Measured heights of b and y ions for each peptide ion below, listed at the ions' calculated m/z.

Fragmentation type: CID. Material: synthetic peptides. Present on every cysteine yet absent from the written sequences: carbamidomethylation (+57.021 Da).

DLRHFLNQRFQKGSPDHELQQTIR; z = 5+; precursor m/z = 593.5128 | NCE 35
m/z=175.119, ab=2, annotation=y1; m/z=193.113, ab=1, annotation=b3++
m/z=195.129, ab=1, annotation=y3++; m/z=229.118, ab=1, annotation=b2
m/z=259.158, ab=1, annotation=y4++; m/z=261.482, ab=2, annotation=b6+++
m/z=261.643, ab=2, annotation=b4++; m/z=288.203, ab=4, annotation=y2
m/z=299.496, ab=1, annotation=b7+++; m/z=323.188, ab=2, annotation=y5++
m/z=335.177, ab=12, annotation=b5++; m/z=342.182, ab=2, annotation=b8+++
m/z=342.189, ab=2, annotation=y8+++; m/z=379.730, ab=3, annotation=y6++
m/z=380.532, ab=1, annotation=y9+++; m/z=385.219, ab=4, annotation=b3
m/z=389.251, ab=13, annotation=y3; m/z=391.719, ab=10, annotation=b6++
m/z=394.216, ab=1, annotation=b9+++; m/z=412.883, ab=4, annotation=y10+++
m/z=441.893, ab=2, annotation=y11+++; m/z=443.239, ab=2, annotation=b10+++
m/z=444.251, ab=2, annotation=y7++; m/z=448.741, ab=3, annotation=b7++
m/z=485.925, ab=4, annotation=b11+++; m/z=503.599, ab=4, annotation=y13+++
m/z=517.309, ab=36, annotation=y4; m/z=522.278, ab=24, annotation=b4
m/z=547.630, ab=11, annotation=b13+++; m/z=576.641, ab=20, annotation=b14+++
m/z=595.308, ab=1, annotation=y15+++; m/z=608.992, ab=7, annotation=b15+++
m/z=618.820, ab=13, annotation=y10++; m/z=645.368, ab=53, annotation=y5
m/z=647.334, ab=27, annotation=b16+++; m/z=647.341, ab=27, annotation=y16+++
m/z=662.336, ab=9, annotation=y11++; m/z=664.355, ab=5, annotation=b10++
m/z=669.347, ab=11, annotation=b5; m/z=690.028, ab=8, annotation=y17+++
m/z=690.847, ab=21, annotation=y12++; m/z=728.384, ab=100, annotation=b11++
m/z=736.035, ab=20, annotation=b18+++; m/z=754.894, ab=6, annotation=y13++
m/z=758.452, ab=34, annotation=y6; m/z=765.737, ab=9, annotation=y19+++
m/z=782.431, ab=4, annotation=b6; m/z=792.431, ab=14, annotation=b12++
m/z=820.942, ab=2, annotation=b13++; m/z=859.102, ab=1, annotation=b21+++
m/z=860.446, ab=1, annotation=y21+++; m/z=864.458, ab=2, annotation=b14++
m/z=887.495, ab=15, annotation=y7; m/z=892.458, ab=2, annotation=y15++
m/z=892.784, ab=2, annotation=b22+++; m/z=896.474, ab=1, annotation=b7
m/z=912.479, ab=1, annotation=y22+++; m/z=930.479, ab=1, annotation=b23+++
m/z=950.174, ab=1, annotation=y23+++; m/z=970.498, ab=2, annotation=b16++
m/z=970.508, ab=2, annotation=y16++; m/z=1024.532, ab=2, annotation=b8
m/z=1024.553, ab=2, annotation=y8; m/z=1034.538, ab=1, annotation=y17++
m/z=1091.559, ab=1, annotation=y18++; m/z=1103.549, ab=1, annotation=b18++
m/z=1139.580, ab=1, annotation=y9; m/z=1148.101, ab=1, annotation=y19++
m/z=1180.633, ab=1, annotation=b9; m/z=1221.635, ab=1, annotation=y20++
m/z=1236.633, ab=1, annotation=y10; m/z=1290.165, ab=1, annotation=y21++
m/z=1327.702, ab=1, annotation=b10; m/z=1368.215, ab=1, annotation=y22++
m/z=1380.687, ab=1, annotation=y12

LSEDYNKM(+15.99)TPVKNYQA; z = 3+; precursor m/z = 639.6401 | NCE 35
m/z=201.123, ab=4, annotation=b2; m/z=218.114, ab=2, annotation=y2
m/z=312.161, ab=2, annotation=y5++; m/z=330.166, ab=1, annotation=b3
m/z=381.177, ab=1, annotation=y3; m/z=410.222, ab=10, annotation=y7++
m/z=425.701, ab=1, annotation=b7++; m/z=445.193, ab=3, annotation=b4
m/z=460.745, ab=2, annotation=y8++; m/z=495.220, ab=1, annotation=y4
m/z=499.218, ab=7, annotation=b8++; m/z=534.263, ab=3, annotation=y9++
m/z=549.742, ab=50, annotation=b9++; m/z=598.269, ab=9, annotation=b10++
m/z=598.311, ab=9, annotation=y10++; m/z=608.256, ab=2, annotation=b5
m/z=623.315, ab=4, annotation=y5; m/z=647.803, ab=4, annotation=b11++
m/z=655.332, ab=2, annotation=y11++; m/z=711.850, ab=3, annotation=b12++
m/z=722.299, ab=4, annotation=b6; m/z=722.383, ab=4, annotation=y6
m/z=736.864, ab=4, annotation=y12++; m/z=768.872, ab=9, annotation=b13++
m/z=794.377, ab=3, annotation=y13++; m/z=819.436, ab=23, annotation=y7
m/z=850.394, ab=85, annotation=b7; m/z=850.403, ab=85, annotation=b14++
m/z=858.898, ab=67, annotation=y14++; m/z=902.415, ab=5, annotation=y15++
m/z=914.433, ab=100, annotation=b15++; m/z=920.484, ab=2, annotation=y8
m/z=997.430, ab=2, annotation=b8; m/z=1067.519, ab=1, annotation=y9
m/z=1098.477, ab=10, annotation=b9; m/z=1195.530, ab=1, annotation=b10
m/z=1195.614, ab=1, annotation=y10; m/z=1294.598, ab=1, annotation=b11
m/z=1309.657, ab=1, annotation=y11; m/z=1422.693, ab=1, annotation=b12

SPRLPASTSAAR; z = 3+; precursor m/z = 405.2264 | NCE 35
m/z=159.100, ab=7, annotation=y3++; m/z=171.100, ab=5, annotation=b3++
m/z=175.119, ab=25, annotation=y1; m/z=185.092, ab=8, annotation=b2
m/z=202.616, ab=8, annotation=y4++; m/z=227.642, ab=4, annotation=b4++
m/z=246.156, ab=41, annotation=y2; m/z=253.140, ab=46, annotation=y5++
m/z=276.169, ab=23, annotation=b5++; m/z=296.656, ab=36, annotation=y6++
m/z=311.687, ab=91, annotation=b6++; m/z=317.193, ab=100, annotation=y3
m/z=332.175, ab=7, annotation=y7++; m/z=341.193, ab=14, annotation=b3
m/z=355.203, ab=55, annotation=b7++; m/z=380.701, ab=14, annotation=y8++
m/z=404.225, ab=14, annotation=y4; m/z=437.243, ab=2, annotation=y9++
m/z=449.243, ab=60, annotation=b9++; m/z=454.277, ab=16, annotation=b4
m/z=484.762, ab=54, annotation=b10++; m/z=505.273, ab=49, annotation=y5
m/z=515.294, ab=16, annotation=y10++; m/z=520.280, ab=4, annotation=b11++
m/z=551.330, ab=7, annotation=b5; m/z=563.820, ab=10, annotation=y11++
m/z=592.305, ab=42, annotation=y6; m/z=622.367, ab=53, annotation=b6
m/z=663.342, ab=5, annotation=y7; m/z=709.399, ab=27, annotation=b7
m/z=760.395, ab=1, annotation=y8; m/z=810.447, ab=6, annotation=b8

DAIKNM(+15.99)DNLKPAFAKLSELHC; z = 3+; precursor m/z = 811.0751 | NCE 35
m/z=300.155, ab=8, annotation=b3; m/z=316.107, ab=8, annotation=y2
m/z=323.137, ab=2, annotation=y5++; m/z=345.168, ab=3, annotation=b6++
m/z=428.250, ab=4, annotation=b4; m/z=429.191, ab=12, annotation=y3
m/z=479.245, ab=3, annotation=y8++; m/z=516.245, ab=6, annotation=b9++
m/z=542.293, ab=5, annotation=b5; m/z=552.779, ab=5, annotation=y9++
m/z=558.234, ab=8, annotation=y4; m/z=580.292, ab=10, annotation=b10++
m/z=588.298, ab=5, annotation=y10++; m/z=636.824, ab=36, annotation=y11++
m/z=645.266, ab=14, annotation=y5; m/z=664.337, ab=18, annotation=b12++
m/z=689.329, ab=9, annotation=b6; m/z=700.871, ab=22, annotation=y12++
m/z=737.872, ab=23, annotation=b13++; m/z=757.413, ab=78, annotation=y13++
m/z=758.350, ab=100, annotation=y6; m/z=773.390, ab=49, annotation=b14++
m/z=804.356, ab=2, annotation=b7; m/z=814.435, ab=2, annotation=y14++
m/z=837.438, ab=13, annotation=b15++; m/z=871.948, ab=9, annotation=y15++
m/z=886.445, ab=15, annotation=y7; m/z=918.399, ab=11, annotation=b8
m/z=937.496, ab=16, annotation=b17++; m/z=945.466, ab=21, annotation=y16++
m/z=957.482, ab=24, annotation=y8; m/z=1002.017, ab=17, annotation=b18++
m/z=1002.487, ab=69, annotation=y17++; m/z=1031.483, ab=25, annotation=b9
m/z=1058.559, ab=31, annotation=b19++; m/z=1066.535, ab=30, annotation=y18++
m/z=1104.551, ab=10, annotation=y9; m/z=1123.077, ab=5, annotation=y19++
m/z=1127.089, ab=25, annotation=b20++; m/z=1158.596, ab=5, annotation=y20++
m/z=1159.578, ab=18, annotation=b10; m/z=1175.588, ab=10, annotation=y10
m/z=1256.630, ab=3, annotation=b11; m/z=1272.641, ab=56, annotation=y11
m/z=1327.667, ab=3, annotation=b12; m/z=1400.735, ab=3, annotation=y12
m/z=1474.736, ab=1, annotation=b13; m/z=1545.773, ab=1, annotation=b14
m/z=1627.862, ab=1, annotation=y14; m/z=1742.889, ab=1, annotation=y15

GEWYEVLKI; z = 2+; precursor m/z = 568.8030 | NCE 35
m/z=187.071, ab=6, annotation=b2; m/z=236.678, ab=1, annotation=y4++
m/z=260.197, ab=31, annotation=y2; m/z=301.200, ab=1, annotation=y5++
m/z=373.151, ab=16, annotation=b3; m/z=373.281, ab=16, annotation=y3
m/z=472.349, ab=7, annotation=y4; m/z=475.771, ab=27, annotation=y7++
m/z=503.256, ab=100, annotation=b8++; m/z=536.214, ab=14, annotation=b4
m/z=540.292, ab=15, annotation=y8++; m/z=601.392, ab=5, annotation=y5
m/z=665.257, ab=21, annotation=b5; m/z=764.325, ab=30, annotation=b6
m/z=764.455, ab=30, annotation=y6; m/z=877.409, ab=93, annotation=b7
m/z=950.535, ab=14, annotation=y7; m/z=1005.504, ab=60, annotation=b8

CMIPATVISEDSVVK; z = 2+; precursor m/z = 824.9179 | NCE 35
m/z=246.181, ab=1, annotation=y2; m/z=292.078, ab=11, annotation=b2
m/z=345.250, ab=1, annotation=y3; m/z=382.195, ab=1, annotation=y7++
m/z=405.162, ab=30, annotation=b3; m/z=432.282, ab=1, annotation=y4
m/z=488.271, ab=1, annotation=y9++; m/z=502.215, ab=1, annotation=b4
m/z=538.795, ab=1, annotation=y10++; m/z=547.309, ab=2, annotation=y5
m/z=573.252, ab=2, annotation=b5; m/z=574.314, ab=3, annotation=y11++
m/z=622.840, ab=7, annotation=y12++; m/z=674.300, ab=5, annotation=b6
m/z=676.351, ab=3, annotation=y6; m/z=679.382, ab=9, annotation=y13++
m/z=744.903, ab=2, annotation=y14++; m/z=763.383, ab=12, annotation=y7
m/z=773.368, ab=6, annotation=b7; m/z=876.467, ab=11, annotation=y8
m/z=886.453, ab=4, annotation=b8; m/z=973.485, ab=2, annotation=b9
m/z=975.536, ab=5, annotation=y9; m/z=1076.583, ab=6, annotation=y10
m/z=1102.527, ab=4, annotation=b10; m/z=1147.620, ab=2, annotation=y11
m/z=1217.554, ab=1, annotation=b11; m/z=1244.673, ab=100, annotation=y12
m/z=1304.586, ab=1, annotation=b12; m/z=1357.757, ab=5, annotation=y13
m/z=1403.655, ab=3, annotation=b13; m/z=1502.723, ab=3, annotation=b14

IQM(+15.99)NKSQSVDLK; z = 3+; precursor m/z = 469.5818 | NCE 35
m/z=147.113, ab=3, annotation=y1; m/z=188.116, ab=1, annotation=y3++
m/z=242.150, ab=18, annotation=b2; m/z=260.197, ab=57, annotation=y2
m/z=281.166, ab=1, annotation=y5++; m/z=316.165, ab=1, annotation=b5++
m/z=345.195, ab=1, annotation=y6++; m/z=359.681, ab=2, annotation=b6++
m/z=375.224, ab=2, annotation=y3; m/z=388.711, ab=2, annotation=y7++
m/z=389.185, ab=4, annotation=b3; m/z=423.711, ab=3, annotation=b7++
m/z=474.292, ab=1, annotation=y4; m/z=503.228, ab=3, annotation=b4
m/z=509.780, ab=7, annotation=y9++; m/z=516.761, ab=2, annotation=b9++
m/z=561.324, ab=9, annotation=y5; m/z=574.274, ab=100, annotation=b10++
m/z=583.298, ab=66, annotation=y10++; m/z=631.323, ab=6, annotation=b5
m/z=647.327, ab=19, annotation=y11++; m/z=689.383, ab=2, annotation=y6
m/z=718.355, ab=1, annotation=b6; m/z=776.415, ab=2, annotation=y7
m/z=846.414, ab=2, annotation=b7; m/z=904.510, ab=1, annotation=y8
m/z=933.446, ab=1, annotation=b8; m/z=1018.553, ab=1, annotation=y9
m/z=1032.514, ab=1, annotation=b9; m/z=1147.541, ab=1, annotation=b10

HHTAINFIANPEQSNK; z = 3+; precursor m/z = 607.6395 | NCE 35
m/z=174.598, ab=1, annotation=y3++; m/z=188.590, ab=1, annotation=b3++
m/z=224.109, ab=1, annotation=b4++; m/z=261.156, ab=3, annotation=y2
m/z=275.125, ab=1, annotation=b2; m/z=303.148, ab=1, annotation=y5++
m/z=337.672, ab=7, annotation=b6++; m/z=348.188, ab=10, annotation=y3
m/z=351.674, ab=21, annotation=y6++; m/z=376.173, ab=1, annotation=b3
m/z=408.696, ab=26, annotation=y7++; m/z=411.206, ab=59, annotation=b7++
m/z=444.215, ab=18, annotation=y8++; m/z=447.210, ab=2, annotation=b4
m/z=467.748, ab=83, annotation=b8++; m/z=476.246, ab=8, annotation=y4
m/z=500.757, ab=9, annotation=y9++; m/z=503.267, ab=100, annotation=b9++
m/z=560.288, ab=75, annotation=b10++; m/z=560.294, ab=75, annotation=b5
m/z=574.291, ab=9, annotation=y10++; m/z=608.815, ab=1, annotation=b11++
m/z=631.312, ab=4, annotation=y11++; m/z=673.336, ab=12, annotation=b12++
m/z=674.337, ab=13, annotation=b6; m/z=687.854, ab=1, annotation=y12++
m/z=702.342, ab=85, annotation=y6; m/z=723.373, ab=1, annotation=y13++
m/z=737.365, ab=29, annotation=b13++; m/z=773.897, ab=1, annotation=y14++
m/z=816.385, ab=76, annotation=y7; m/z=821.405, ab=39, annotation=b7
m/z=842.426, ab=1, annotation=y15++; m/z=887.422, ab=78, annotation=y8
m/z=934.489, ab=16, annotation=b8; m/z=1000.506, ab=7, annotation=y9
m/z=1005.526, ab=12, annotation=b9; m/z=1119.569, ab=6, annotation=b10
m/z=1147.574, ab=1, annotation=y10; m/z=1261.617, ab=1, annotation=y11
m/z=1345.665, ab=1, annotation=b12

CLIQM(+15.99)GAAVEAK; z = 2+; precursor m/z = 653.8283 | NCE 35
m/z=218.150, ab=14, annotation=y2; m/z=274.122, ab=41, annotation=b2
m/z=294.671, ab=1, annotation=y6++; m/z=323.182, ab=1, annotation=y7++
m/z=347.193, ab=35, annotation=y3; m/z=387.206, ab=58, annotation=b3
m/z=446.261, ab=22, annotation=y4; m/z=460.729, ab=7, annotation=y9++
m/z=515.265, ab=10, annotation=b4; m/z=517.271, ab=53, annotation=y10++
m/z=517.298, ab=53, annotation=y5; m/z=573.813, ab=4, annotation=y11++
m/z=588.335, ab=10, annotation=y6; m/z=645.357, ab=83, annotation=y7
m/z=662.300, ab=4, annotation=b5; m/z=719.321, ab=3, annotation=b6
m/z=790.359, ab=14, annotation=b7; m/z=792.392, ab=55, annotation=y8
m/z=861.396, ab=17, annotation=b8; m/z=920.451, ab=100, annotation=y9
m/z=960.464, ab=48, annotation=b9; m/z=1033.535, ab=89, annotation=y10
m/z=1089.507, ab=26, annotation=b10; m/z=1146.619, ab=1, annotation=y11
m/z=1160.544, ab=11, annotation=b11

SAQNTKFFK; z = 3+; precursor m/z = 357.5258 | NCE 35
m/z=147.113, ab=6, annotation=y1; m/z=159.076, ab=18, annotation=b2
m/z=221.128, ab=1, annotation=y3++; m/z=285.176, ab=1, annotation=y4++
m/z=287.135, ab=4, annotation=b3; m/z=294.181, ab=1, annotation=y2
m/z=315.664, ab=1, annotation=b6++; m/z=335.700, ab=2, annotation=y5++
m/z=389.198, ab=1, annotation=b7++; m/z=392.721, ab=9, annotation=y6++
m/z=401.178, ab=1, annotation=b4; m/z=441.250, ab=3, annotation=y3
m/z=456.751, ab=100, annotation=y7++; m/z=462.732, ab=3, annotation=b8++
m/z=492.269, ab=24, annotation=y8++; m/z=502.226, ab=1, annotation=b5
m/z=569.345, ab=1, annotation=y4; m/z=630.321, ab=1, annotation=b6
m/z=670.392, ab=1, annotation=y5; m/z=777.389, ab=1, annotation=b7
m/z=784.435, ab=1, annotation=y6

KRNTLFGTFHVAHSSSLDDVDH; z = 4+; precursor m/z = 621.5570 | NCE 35
m/z=200.127, ab=2, annotation=b3++; m/z=205.131, ab=1, annotation=b5+++
m/z=243.103, ab=3, annotation=y4++; m/z=254.154, ab=3, annotation=b6+++
m/z=271.104, ab=11, annotation=y2; m/z=273.161, ab=1, annotation=b7+++
m/z=285.203, ab=6, annotation=b2; m/z=307.193, ab=12, annotation=b5++
m/z=357.159, ab=6, annotation=y6++; m/z=370.172, ab=13, annotation=y3
m/z=371.160, ab=10, annotation=y10+++; m/z=380.727, ab=9, annotation=b6++
m/z=399.246, ab=6, annotation=b3; m/z=409.238, ab=5, annotation=b7++
m/z=434.575, ab=5, annotation=b11+++; m/z=458.254, ab=7, annotation=b12+++
m/z=459.761, ab=8, annotation=b8++; m/z=473.548, ab=9, annotation=y13+++
m/z=485.199, ab=21, annotation=y4; m/z=487.707, ab=20, annotation=y9++
m/z=500.294, ab=8, annotation=b4; m/z=503.941, ab=30, annotation=b13+++
m/z=522.571, ab=11, annotation=y14+++; m/z=532.951, ab=44, annotation=b14+++
m/z=533.296, ab=44, annotation=b9++; m/z=556.236, ab=60, annotation=y10++
m/z=556.253, ab=60, annotation=y15+++; m/z=561.962, ab=14, annotation=b15+++
m/z=575.261, ab=17, annotation=y16+++; m/z=591.755, ab=23, annotation=y11++
m/z=600.226, ab=65, annotation=y5; m/z=624.283, ab=2, annotation=y17+++
m/z=641.289, ab=15, annotation=y12++; m/z=651.359, ab=24, annotation=b11++
m/z=661.978, ab=6, annotation=y18+++; m/z=667.010, ab=29, annotation=b18+++
m/z=686.878, ab=35, annotation=b12++; m/z=695.661, ab=12, annotation=y19+++
m/z=705.352, ab=29, annotation=b19+++; m/z=709.818, ab=23, annotation=y13++
m/z=713.310, ab=20, annotation=y6; m/z=733.675, ab=15, annotation=y20+++
m/z=738.375, ab=15, annotation=b20+++; m/z=755.407, ab=48, annotation=b13++
m/z=760.446, ab=12, annotation=b6; m/z=776.717, ab=100, annotation=b21+++
m/z=783.353, ab=21, annotation=y14++; m/z=785.709, ab=64, annotation=y21+++
m/z=798.923, ab=14, annotation=b14++; m/z=800.342, ab=31, annotation=y7
m/z=817.468, ab=15, annotation=b7; m/z=833.876, ab=26, annotation=y15++
m/z=842.439, ab=8, annotation=b15++; m/z=862.387, ab=29, annotation=y16++
m/z=885.955, ab=6, annotation=b16++; m/z=887.374, ab=21, annotation=y8
m/z=918.516, ab=10, annotation=b8; m/z=935.921, ab=22, annotation=y17++
m/z=942.497, ab=4, annotation=b17++; m/z=974.406, ab=15, annotation=y9
m/z=992.463, ab=3, annotation=y18++; m/z=1057.524, ab=9, annotation=b19++
m/z=1065.584, ab=5, annotation=b9; m/z=1111.465, ab=3, annotation=y10
m/z=1164.572, ab=1, annotation=b21++; m/z=1178.059, ab=1, annotation=y21++
m/z=1182.502, ab=2, annotation=y11; m/z=1202.643, ab=1, annotation=b10
m/z=1281.571, ab=1, annotation=y12; m/z=1301.711, ab=1, annotation=b11
m/z=1418.630, ab=1, annotation=y13; m/z=1565.698, ab=1, annotation=y14
m/z=1883.988, ab=1, annotation=b17